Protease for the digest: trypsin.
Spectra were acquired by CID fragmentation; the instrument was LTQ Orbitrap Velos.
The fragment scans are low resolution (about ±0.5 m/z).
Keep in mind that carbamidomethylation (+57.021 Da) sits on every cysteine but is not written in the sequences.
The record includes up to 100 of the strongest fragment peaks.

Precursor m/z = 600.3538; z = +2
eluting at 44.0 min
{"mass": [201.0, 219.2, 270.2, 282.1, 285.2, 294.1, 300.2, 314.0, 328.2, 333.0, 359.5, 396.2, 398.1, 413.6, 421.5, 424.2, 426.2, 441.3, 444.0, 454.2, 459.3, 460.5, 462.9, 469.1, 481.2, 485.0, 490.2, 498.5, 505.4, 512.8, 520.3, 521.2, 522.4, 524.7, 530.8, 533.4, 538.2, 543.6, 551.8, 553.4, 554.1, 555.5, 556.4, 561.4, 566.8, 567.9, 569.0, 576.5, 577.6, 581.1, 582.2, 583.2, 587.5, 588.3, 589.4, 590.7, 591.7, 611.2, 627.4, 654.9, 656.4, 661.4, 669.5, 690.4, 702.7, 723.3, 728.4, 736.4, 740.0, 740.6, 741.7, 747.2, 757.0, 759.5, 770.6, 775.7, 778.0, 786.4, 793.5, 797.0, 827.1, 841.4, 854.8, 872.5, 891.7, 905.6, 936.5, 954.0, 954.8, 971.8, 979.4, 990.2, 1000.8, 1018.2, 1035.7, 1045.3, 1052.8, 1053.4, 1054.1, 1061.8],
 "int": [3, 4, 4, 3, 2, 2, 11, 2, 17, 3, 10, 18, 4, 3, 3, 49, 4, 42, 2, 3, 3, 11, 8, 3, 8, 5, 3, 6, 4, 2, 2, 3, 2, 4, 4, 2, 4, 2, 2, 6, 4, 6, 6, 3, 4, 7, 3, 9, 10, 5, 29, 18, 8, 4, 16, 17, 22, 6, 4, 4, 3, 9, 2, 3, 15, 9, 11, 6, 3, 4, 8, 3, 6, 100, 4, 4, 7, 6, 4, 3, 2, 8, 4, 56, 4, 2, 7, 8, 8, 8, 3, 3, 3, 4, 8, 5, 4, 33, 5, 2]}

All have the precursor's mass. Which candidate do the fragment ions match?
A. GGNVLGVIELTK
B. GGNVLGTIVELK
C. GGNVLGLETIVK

C.

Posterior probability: 99%
Matched peaks: 359.5 (y3); 460.5 (y4); 589.4 (y5); 702.7 (y6); 759.5 (y7); 872.5 (y8); 328.2 (b4); 441.3 (b5); 498.5 (b6); 841.4 (b9); 1053.4 (b11); 424.2 (b5-NH3); 481.2 (b6-NH3); 723.3 (b8-NH3); 936.5 (b10-H2O); 1035.7 (b11-H2O); 300.2 (a4); 954.8 (b10 or y9-NH3); 591.7 (precursor-H2O 2+)